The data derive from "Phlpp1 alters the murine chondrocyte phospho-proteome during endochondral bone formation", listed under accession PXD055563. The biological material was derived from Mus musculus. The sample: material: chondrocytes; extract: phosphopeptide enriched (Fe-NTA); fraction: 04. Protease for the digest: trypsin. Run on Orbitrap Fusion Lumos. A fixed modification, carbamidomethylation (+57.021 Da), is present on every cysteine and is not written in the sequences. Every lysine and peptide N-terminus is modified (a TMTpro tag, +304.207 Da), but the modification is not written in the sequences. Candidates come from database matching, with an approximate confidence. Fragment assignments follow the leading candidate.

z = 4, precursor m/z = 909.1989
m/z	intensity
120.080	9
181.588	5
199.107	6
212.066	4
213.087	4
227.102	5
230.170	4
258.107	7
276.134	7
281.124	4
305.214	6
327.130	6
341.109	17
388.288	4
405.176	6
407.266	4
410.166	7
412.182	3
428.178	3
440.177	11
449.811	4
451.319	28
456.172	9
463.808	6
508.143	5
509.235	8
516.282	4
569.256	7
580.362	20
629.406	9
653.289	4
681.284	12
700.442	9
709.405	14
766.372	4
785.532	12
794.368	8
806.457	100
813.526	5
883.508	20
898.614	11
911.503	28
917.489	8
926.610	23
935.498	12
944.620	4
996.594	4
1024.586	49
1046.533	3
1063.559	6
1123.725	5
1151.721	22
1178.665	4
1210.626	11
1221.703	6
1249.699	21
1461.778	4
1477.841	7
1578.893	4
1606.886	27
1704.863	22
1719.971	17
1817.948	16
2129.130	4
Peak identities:
y1 +K: 451.319
y2 +E: 580.362
y3 +E: 709.405
y4 +P: 806.457
y5 +E: 935.498
y6 +Q: 1063.559
y7 +F: 1210.626
b5: 911.503
b6 +L: 1024.586
b8 +PG: 1178.665
b9 +A: 1249.699
b11 +PD: 1461.778
b13 +NE: 1704.863
b14 +L: 1817.948
y5-H2O: 917.489
y6-NH3: 1046.533
b3-H3PO4: 629.406
b4-H3PO4: 700.442
b5-H3PO4: 813.526
b5-H3PO4++: 407.266
b6-H3PO4: 926.610
b6-H3PO4++: 463.808
b9-H3PO4: 1151.721
b12-H3PO4: 1477.841
b13-H3PO4: 1606.886
b14-H3PO4: 1719.971
a5: 883.508
a6: 996.594
a9: 1221.703
int(EP-CO): 199.107
int(PD): 213.087
int(EP): 227.102
int(QE): 258.107
int(FQ): 276.134
int(PDN): 327.130
int(FQE): 405.176
int(PDNE): 456.172
int(PS(+79.97)NE): 508.143
int(PDNEL): 569.256
Imm-F: 120.080
cleaved tag: 305.214
Proposed sequence: RVS(+79.97)AILPGAPDNELPS(+79.97)NEVFQEPEEK
Posterior probability: 99%
Theoretical neutral mass: 3632.7662 Da
Error: +0.1 ppm
Explained intensity: 80%
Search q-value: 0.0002
Precursor neutral mass: 3632.766 Da